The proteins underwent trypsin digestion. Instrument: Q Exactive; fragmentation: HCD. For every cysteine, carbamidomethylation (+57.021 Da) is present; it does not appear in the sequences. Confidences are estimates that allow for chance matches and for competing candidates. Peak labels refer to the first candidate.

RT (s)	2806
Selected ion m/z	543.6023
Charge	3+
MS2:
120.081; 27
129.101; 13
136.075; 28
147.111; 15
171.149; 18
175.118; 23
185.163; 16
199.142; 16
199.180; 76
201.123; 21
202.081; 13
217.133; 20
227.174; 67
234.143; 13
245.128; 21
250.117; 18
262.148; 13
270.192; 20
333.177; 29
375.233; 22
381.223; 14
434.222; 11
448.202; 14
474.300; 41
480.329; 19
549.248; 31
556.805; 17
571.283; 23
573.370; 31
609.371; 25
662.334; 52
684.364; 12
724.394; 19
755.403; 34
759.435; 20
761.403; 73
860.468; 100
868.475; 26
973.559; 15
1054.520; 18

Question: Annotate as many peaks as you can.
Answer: 147.111 y1 +K; 234.143 y2 +S; 434.222 y4 +AE; 571.283 y5 +H; 684.364 y6 +I; 755.403 y7 +A; 868.475 y8 +I; 556.805 y10^2 +PF; 202.081 b2 +NS; 129.101 y1-18; 120.081 imm(F)

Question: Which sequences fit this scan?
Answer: NSAEDPFIAIHAESK
Assignment confidence: almost certain

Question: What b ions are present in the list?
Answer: b2.